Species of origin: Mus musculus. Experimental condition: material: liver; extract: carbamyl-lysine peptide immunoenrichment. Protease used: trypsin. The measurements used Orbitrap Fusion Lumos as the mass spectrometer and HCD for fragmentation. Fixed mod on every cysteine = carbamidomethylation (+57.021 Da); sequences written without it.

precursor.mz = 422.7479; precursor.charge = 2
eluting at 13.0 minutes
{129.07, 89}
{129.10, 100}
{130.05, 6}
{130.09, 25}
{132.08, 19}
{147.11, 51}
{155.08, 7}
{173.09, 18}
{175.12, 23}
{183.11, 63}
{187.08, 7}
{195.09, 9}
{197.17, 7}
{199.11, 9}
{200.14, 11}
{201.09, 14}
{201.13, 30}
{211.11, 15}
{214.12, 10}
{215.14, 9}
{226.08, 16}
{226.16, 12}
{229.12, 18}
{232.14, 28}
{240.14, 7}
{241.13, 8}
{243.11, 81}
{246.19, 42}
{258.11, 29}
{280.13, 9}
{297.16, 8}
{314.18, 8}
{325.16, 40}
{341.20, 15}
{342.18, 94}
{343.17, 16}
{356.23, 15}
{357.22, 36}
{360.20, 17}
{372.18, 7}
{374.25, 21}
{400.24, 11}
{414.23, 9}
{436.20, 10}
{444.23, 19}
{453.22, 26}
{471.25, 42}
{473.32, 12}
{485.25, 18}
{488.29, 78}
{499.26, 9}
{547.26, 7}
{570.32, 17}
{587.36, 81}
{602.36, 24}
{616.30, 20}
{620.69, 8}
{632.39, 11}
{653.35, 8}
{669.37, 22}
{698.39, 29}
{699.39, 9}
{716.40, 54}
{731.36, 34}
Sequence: KIDNQVK
Estimated probability: 55%
Alternative assignments: KLNENVK (confidence 40%)
Different peptides fit this precursor.
Observed mass: 843.481 Da
Fragment ions (first sequence): 129.10 is y1-H2O+, 130.09 is y1-NH3+, 147.11 is y1+, 246.19 is y2+, 342.18 is internal NQV, 356.23 is y3-H2O+, 357.22 is b3+, 374.25 is y3+, 488.29 is y4+, 698.39 is b6+, 699.39 is y6-NH3+, 716.40 is y6+